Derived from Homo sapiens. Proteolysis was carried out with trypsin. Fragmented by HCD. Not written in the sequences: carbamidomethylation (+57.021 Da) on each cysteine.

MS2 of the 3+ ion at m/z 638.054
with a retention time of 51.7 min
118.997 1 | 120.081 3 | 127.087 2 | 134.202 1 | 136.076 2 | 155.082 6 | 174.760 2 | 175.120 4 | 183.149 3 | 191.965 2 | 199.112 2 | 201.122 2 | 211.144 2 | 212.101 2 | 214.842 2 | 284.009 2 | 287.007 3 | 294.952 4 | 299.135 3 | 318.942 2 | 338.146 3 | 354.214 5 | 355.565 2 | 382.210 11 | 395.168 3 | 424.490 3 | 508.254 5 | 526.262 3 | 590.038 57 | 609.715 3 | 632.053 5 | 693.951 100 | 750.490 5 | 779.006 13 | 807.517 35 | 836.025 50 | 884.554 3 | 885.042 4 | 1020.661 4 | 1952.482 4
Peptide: SGPGGGLPLRPLLGPALALR - strong
PTMs: none | Theoretical neutral mass: 1911.1418 Da | Intensity explained: 87% | Cleavages seen: 8 of 19 | Protein's organism: Homo sapiens | Observed mass: 1911.140 Da
Explained peaks:
- int GP-CO, 127.087
- int GP, 155.082
- y1, 175.120
- int LP-CO, 183.149
- int LP, 211.144
- int GPG, 212.101
- b4, 299.135
- b5-H2O, 338.146
- int PGGGL, 382.210
- b6-H2O, 395.168
- b7-H2O, 508.254
- b7, 526.262
- y18+++, 590.038
- prec-H2O+++, 632.053
- y13++, 693.951
- y14++, 750.490
- y15++, 779.006
- y16++, 807.517
- y17++, 836.025
- y18++, 884.554
- y10, 1020.661